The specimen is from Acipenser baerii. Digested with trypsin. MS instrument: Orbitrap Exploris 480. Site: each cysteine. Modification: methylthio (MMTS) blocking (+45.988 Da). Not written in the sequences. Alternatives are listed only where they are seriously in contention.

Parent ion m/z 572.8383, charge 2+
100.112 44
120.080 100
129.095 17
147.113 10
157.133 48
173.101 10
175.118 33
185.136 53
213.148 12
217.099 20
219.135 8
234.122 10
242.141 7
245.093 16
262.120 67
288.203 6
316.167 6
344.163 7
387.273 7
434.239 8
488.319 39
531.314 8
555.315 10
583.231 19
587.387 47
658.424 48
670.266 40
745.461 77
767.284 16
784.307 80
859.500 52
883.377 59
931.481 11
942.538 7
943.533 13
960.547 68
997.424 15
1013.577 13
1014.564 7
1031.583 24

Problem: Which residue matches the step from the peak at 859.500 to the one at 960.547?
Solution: The gap equals 101.047 and corresponds to threonine (T), which has a residue mass of 101.048.

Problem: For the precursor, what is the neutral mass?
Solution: 1143.662 Da, the result of (m/z minus 1.00728) times 2.

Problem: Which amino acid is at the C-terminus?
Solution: Arginine, R.

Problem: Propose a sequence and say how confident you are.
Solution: LATNSAVTVLR
Probability correct: 99%

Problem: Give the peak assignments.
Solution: 157.133 = a2, 175.118 = y1, 288.203 = y2, 387.273 = y3, 488.319 = y4, 587.387 = y5, 658.424 = y6, 745.461 = y7, 859.500 = y8, 942.538 = y9-H2O, 960.547 = y9, 1013.577 = y10-H2O, 1014.564 = y10-NH3, 1031.583 = y10

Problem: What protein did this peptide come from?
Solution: T-complex protein 1 subunit theta (CCT8, A0AAD8G4Y2, Acipenser oxyrinchus), residues 510 to 520.